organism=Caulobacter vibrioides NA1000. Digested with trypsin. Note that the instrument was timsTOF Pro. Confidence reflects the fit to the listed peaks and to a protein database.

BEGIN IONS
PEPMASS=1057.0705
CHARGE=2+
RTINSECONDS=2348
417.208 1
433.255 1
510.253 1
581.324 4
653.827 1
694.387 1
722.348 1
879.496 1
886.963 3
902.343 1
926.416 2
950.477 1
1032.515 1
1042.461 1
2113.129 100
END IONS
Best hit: AGLVHEDVQTIAGAGLSLYAK, toss-up
Observed mass: 2112.126 Da
Fragment ions:
p: 2113.129
y5: 581.324
y17(2+): 886.963
y9: 879.496
b10-H2O: 1032.515
b7: 722.348